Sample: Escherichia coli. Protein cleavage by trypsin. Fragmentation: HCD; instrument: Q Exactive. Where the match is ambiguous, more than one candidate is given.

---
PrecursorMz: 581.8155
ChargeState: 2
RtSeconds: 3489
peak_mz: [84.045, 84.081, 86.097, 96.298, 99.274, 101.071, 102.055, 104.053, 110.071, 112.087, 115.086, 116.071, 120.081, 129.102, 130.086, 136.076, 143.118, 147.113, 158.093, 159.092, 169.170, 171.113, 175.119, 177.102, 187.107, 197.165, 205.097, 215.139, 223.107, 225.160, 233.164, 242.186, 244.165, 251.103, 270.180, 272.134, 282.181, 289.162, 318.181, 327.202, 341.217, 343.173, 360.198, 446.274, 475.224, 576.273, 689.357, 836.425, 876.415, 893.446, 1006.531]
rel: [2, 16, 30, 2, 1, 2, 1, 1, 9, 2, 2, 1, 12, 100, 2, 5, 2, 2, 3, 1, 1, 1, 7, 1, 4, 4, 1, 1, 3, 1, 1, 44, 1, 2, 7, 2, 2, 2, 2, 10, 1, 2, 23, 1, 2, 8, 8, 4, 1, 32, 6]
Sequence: [+57.0215]-VLGFITDAGGR, high
Chemical formula: C51H83N15O16
Mass error: +1.9 ppm
Taxon: Escherichia coli
Annotation:
* 86.097 = imm. L/I
* 112.087 = imm. R-NH3
* 120.081 = imm. F
* 129.102 = a1
* 143.118 = LG-CO internal
* 158.093 = y1-NH3
* 171.113 = LG internal
* 175.119 = y1
* 177.102 = GF-CO internal
* 205.097 = GF internal
* 215.139 = IT internal
* 242.186 = a2
* 270.180 = b2
* 272.134 = y3-NH3
* 289.162 = y3
* 318.181 = LGF internal
* 327.202 = b3
* 343.173 = y4-NH3
* 360.198 = y4
* 475.224 = y5
* 576.273 = y6
* 689.357 = y7
* 836.425 = y8
* 876.415 = y9-NH3
* 893.446 = y9
* 1006.531 = y10